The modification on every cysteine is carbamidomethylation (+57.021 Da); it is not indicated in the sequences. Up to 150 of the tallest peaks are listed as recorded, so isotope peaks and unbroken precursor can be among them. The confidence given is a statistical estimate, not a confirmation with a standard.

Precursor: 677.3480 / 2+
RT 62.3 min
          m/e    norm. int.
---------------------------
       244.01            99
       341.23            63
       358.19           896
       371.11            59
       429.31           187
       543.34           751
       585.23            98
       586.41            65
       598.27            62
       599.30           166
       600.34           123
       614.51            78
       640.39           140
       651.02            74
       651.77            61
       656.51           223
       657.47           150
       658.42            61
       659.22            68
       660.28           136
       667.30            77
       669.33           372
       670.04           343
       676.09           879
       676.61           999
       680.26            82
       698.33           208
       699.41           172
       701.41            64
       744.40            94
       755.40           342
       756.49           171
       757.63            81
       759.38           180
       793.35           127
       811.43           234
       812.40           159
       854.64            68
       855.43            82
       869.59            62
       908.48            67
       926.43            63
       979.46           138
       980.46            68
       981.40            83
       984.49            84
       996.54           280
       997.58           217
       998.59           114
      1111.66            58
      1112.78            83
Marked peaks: 358.19 = y(4), 429.31 = y(5), 543.34 = y(6), 656.51 = y(7), 755.40 = y(8), 854.64 = y(9), 371.11 = b(4), 599.30 = b(6), 698.33 = b(7), 811.43 = b(8), 996.54 = b(10), 341.23 = y(4)-NH3, 680.26 = b(7)-H2O, 793.35 = b(8)-H2O, 908.48 = b(9)-NH3, 979.46 = b(10)-NH3, 669.33 = parent-NH3^2, 756.49 = y(8) isotope, 980.46 = b(10)-NH3 isotope, 997.58 = b(10) isotope
Assignment: SPGEEVVLNAPGGK 99%
Mods: none | Chemical formula: C58H96N16O21 | Precursor mass error: -9.0 ppm | Intensity explained: 49% | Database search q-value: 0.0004 | Protein match: Transcription elongation factor GreA (greA, S7TX42)

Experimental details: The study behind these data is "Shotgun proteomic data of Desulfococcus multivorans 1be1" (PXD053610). The sample was obtained from Desulfococcus multivorans DSM 2059. Sample details: strain: 1be1 (DSM 2059); material: cells; extract: whole-cell lysate, tryptic digest (soluble proteins, shotgun). The sample was digested using trypsin. Measurements were performed with Bruker Daltonics amaZon series as the instrument. Expect fragment mass errors of up to 0.5 m/z.